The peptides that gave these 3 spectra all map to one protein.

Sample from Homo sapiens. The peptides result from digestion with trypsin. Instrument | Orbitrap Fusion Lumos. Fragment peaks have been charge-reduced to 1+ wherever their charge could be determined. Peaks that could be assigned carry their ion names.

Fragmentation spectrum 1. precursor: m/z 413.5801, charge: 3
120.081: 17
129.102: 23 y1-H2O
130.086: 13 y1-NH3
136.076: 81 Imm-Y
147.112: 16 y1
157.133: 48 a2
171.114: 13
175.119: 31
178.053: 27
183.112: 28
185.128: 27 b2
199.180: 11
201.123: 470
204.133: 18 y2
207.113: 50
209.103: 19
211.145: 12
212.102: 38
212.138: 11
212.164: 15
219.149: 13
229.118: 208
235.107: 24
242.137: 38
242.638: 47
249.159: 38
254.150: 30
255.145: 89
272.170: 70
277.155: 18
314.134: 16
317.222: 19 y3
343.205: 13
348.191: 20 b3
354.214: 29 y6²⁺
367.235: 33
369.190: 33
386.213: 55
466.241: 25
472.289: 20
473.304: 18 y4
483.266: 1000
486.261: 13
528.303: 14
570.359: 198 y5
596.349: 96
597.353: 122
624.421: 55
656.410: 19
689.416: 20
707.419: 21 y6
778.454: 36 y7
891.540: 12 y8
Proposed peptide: LAYIAHPK[Formyl]LGK
Assignment confidence: 0.90

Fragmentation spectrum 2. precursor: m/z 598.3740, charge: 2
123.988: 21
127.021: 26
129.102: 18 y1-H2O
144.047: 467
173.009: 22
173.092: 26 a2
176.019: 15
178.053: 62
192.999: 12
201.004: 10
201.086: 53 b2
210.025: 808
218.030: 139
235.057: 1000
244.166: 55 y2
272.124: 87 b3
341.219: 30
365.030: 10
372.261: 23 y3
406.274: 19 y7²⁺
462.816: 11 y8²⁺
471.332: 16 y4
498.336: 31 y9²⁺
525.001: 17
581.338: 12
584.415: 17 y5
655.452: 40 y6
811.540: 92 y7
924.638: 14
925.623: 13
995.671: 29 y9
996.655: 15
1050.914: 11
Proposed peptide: AEAIK[Formyl]ALVKPK
Assignment confidence: 0.90

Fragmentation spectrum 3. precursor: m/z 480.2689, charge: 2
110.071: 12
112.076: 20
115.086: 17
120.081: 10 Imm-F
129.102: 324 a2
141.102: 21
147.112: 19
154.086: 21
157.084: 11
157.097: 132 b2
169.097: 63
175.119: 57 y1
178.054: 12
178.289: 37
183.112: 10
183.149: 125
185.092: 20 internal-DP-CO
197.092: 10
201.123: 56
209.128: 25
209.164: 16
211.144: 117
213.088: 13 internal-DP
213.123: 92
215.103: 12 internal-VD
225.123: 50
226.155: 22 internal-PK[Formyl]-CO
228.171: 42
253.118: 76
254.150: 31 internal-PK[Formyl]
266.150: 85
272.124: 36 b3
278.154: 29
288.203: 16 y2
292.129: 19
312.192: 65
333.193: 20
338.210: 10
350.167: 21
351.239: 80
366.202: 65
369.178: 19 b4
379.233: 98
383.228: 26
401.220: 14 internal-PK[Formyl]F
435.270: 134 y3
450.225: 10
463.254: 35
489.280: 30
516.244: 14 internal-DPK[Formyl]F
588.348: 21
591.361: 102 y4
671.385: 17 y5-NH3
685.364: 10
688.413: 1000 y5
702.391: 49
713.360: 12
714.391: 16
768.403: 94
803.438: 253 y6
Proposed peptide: GVDPK[Formyl]FLR
Assignment confidence: 0.90

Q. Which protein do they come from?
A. Large ribosomal subunit protein eL29 (RPL29, P47914).

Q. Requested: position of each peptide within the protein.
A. GVDPKFLR (34-41), AEAIKALVKPK (69-79), LAYIAHPKLGK (96-106).

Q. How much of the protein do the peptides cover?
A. They cover 19% of the protein, 30 of its 159 residues.